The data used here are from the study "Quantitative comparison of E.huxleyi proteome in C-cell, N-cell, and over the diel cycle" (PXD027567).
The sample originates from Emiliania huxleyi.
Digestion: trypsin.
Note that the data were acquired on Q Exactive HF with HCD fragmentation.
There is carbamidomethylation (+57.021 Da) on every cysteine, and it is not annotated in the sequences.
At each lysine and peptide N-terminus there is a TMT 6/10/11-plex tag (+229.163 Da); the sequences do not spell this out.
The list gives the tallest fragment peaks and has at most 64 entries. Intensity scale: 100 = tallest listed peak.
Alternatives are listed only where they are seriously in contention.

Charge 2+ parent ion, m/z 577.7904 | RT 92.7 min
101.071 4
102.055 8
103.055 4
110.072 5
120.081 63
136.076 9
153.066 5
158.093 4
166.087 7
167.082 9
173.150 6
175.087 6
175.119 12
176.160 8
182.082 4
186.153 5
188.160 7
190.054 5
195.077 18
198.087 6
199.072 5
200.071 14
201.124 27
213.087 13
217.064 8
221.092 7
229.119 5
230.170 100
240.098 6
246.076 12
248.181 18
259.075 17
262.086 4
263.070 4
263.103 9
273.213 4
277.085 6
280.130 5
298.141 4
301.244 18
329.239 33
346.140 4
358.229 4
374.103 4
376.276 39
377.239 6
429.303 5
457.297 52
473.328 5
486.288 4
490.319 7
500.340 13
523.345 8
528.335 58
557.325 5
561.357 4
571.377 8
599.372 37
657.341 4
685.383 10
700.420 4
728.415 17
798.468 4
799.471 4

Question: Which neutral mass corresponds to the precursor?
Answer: 1153.566 Da, which is the difference m/z − 1.00728 multiplied by 2.

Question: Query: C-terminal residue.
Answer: Phenylalanine (F).

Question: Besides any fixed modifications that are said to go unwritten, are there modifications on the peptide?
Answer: Yes, the peptide bears oxidation on M6.

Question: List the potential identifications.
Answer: VQAAEM(+15.99)NF - 99%

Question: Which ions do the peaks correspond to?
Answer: imm. Q at 101.071, imm. E at 102.055, imm. F at 120.081, y1 at 166.087, intact tag at 230.170, y2-NH3 at 263.103, y2 at 280.130, a1 at 301.244, b1 at 329.239, a2 at 429.303, b2 at 457.297, a3 at 500.340, b3 at 528.335, a4 at 571.377, b4 at 599.372, a5 at 700.420, b5 at 728.415

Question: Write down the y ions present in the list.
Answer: y1 and y2.

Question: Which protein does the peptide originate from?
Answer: Cytochrome f (petA, Q4G3D7), residues 305 to 312.

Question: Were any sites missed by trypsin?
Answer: Zero.

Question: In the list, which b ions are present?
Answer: b1, b2, b3, b4 and b5.